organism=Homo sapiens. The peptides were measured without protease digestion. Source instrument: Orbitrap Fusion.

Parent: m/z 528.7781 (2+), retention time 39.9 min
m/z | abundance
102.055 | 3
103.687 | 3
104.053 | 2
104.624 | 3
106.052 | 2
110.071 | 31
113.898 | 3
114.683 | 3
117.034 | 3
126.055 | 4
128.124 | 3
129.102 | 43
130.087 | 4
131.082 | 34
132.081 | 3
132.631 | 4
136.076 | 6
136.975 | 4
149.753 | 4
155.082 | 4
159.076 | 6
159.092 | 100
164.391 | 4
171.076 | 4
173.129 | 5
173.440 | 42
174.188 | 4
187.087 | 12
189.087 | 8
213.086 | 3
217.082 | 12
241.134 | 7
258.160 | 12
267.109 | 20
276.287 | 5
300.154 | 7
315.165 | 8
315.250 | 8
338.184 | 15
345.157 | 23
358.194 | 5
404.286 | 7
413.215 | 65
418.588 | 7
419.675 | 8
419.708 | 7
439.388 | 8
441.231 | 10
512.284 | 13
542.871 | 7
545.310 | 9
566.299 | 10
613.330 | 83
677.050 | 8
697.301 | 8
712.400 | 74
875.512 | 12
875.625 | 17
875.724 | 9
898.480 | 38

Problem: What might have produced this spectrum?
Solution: SAWVTVHEK (firm)

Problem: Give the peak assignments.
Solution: {"imm(E)": 102.06, "imm(H)": 110.07, "y1-H2O": 129.10, "y1-NH3": 130.09, "a2": 131.08, "b2": 159.08, "imm(W)": 159.09, "int. HE": 267.11, "int. TVH": 338.18, "b3": 345.16, "y3": 413.22, "y7-NH3(2+)": 441.23, "y4": 512.28, "y5": 613.33, "y6": 712.40, "y7": 898.48}

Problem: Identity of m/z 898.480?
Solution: Ion: y7. m/z: 898.480. Corresponds to the last 7 residues (WVTVHEK), charge 1+.